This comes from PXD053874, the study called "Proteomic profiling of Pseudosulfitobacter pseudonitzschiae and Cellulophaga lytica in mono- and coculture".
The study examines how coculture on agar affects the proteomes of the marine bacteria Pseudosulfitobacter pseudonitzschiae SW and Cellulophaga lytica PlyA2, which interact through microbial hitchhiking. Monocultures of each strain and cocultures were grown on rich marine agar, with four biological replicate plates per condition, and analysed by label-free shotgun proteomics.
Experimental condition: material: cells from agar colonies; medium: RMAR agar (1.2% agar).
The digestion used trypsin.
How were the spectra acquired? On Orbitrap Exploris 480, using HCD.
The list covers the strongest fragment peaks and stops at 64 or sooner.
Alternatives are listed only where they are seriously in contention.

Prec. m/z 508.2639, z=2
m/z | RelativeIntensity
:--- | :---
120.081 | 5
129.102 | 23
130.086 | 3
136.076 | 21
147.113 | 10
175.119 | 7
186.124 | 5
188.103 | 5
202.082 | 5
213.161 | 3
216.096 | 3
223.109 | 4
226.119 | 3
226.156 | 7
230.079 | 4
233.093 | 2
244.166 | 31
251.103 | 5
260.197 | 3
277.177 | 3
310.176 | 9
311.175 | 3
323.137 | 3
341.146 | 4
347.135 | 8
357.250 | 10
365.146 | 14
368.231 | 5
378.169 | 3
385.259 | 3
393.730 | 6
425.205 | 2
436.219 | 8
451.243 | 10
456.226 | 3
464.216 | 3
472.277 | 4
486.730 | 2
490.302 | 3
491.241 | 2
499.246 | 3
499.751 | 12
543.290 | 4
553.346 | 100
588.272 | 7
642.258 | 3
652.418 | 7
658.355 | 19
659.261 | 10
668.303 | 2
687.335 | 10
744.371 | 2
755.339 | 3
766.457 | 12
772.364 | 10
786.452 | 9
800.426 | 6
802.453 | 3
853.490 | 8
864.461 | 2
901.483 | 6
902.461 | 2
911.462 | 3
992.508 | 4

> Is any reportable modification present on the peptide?
Nope.

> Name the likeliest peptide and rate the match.
  NDKWDLPK [99%]

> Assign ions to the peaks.
129.102 y_1-18; 130.086 y_1-17; 147.113 y_1; 202.082 a_2; 226.156 y_2-18; 230.079 b_2; 244.166 y_2; 341.146 b_3-17; 357.250 y_3; 378.169 b_6-17^2; 393.730 y_6^2; 451.243 y_7^2; 472.277 y_4; 499.751 parent-17^2; 543.290 KWDL internal; 642.258 b_5-17; 658.355 y_5; 744.371 a_6; 755.339 b_6-17; 772.364 b_6; 786.452 y_6; 901.483 y_7
Probably co-isolated: YSNVPAPLR [z=2] - 175.119 y_1; 251.103 b_2; 365.146 b_3; 385.259 y_3; 464.216 b_4; 553.346 y_5; 652.418 y_6; 766.457 y_7; 853.490 y_8